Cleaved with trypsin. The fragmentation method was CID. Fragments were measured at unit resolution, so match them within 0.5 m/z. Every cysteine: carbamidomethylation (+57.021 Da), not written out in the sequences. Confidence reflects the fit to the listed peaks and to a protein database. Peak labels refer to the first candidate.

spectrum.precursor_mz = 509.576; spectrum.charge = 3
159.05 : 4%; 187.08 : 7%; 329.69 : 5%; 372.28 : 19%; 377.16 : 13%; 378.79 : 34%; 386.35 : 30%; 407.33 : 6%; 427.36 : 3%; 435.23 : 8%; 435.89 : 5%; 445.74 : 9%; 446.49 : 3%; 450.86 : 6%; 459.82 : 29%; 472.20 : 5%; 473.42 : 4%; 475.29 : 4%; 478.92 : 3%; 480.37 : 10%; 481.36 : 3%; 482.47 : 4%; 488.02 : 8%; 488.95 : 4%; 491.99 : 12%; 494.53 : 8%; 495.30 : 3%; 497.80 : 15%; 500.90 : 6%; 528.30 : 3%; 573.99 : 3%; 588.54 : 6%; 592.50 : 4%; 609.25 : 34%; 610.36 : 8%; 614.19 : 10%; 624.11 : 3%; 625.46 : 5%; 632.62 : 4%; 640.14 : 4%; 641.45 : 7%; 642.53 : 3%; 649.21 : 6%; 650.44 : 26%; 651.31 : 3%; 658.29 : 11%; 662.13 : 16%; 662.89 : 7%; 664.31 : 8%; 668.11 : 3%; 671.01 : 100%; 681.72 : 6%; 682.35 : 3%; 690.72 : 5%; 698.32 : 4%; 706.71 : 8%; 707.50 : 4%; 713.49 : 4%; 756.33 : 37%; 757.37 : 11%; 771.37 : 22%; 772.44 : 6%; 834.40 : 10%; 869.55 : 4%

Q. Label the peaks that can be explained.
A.
480.37 → y4
609.25 → y5
756.33 → y6
378.79 → y6^2+
869.55 → y7
435.23 → y7^2+
671.01 → y11^2+
706.71 → y12^2+
187.08 → b2
658.29 → b6
329.69 → b6^2+
771.37 → b7
386.35 → b7^2+
459.82 → b8^2+
377.16 → b7-H2O^2+
159.05 → a2
372.28 → a4
481.36 → y4 M+1
610.36 → y5 M+1
757.37 → y6 M+1
772.44 → b7 M+1

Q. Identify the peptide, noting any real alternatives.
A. DAGREELFEM(+15.99)SVK, probability 0.99

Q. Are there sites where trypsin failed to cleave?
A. 1 skipped, after R4.

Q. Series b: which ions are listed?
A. b2, b6, b7 and b8.

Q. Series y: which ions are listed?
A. y4, y5, y6, y7, y11 and y12.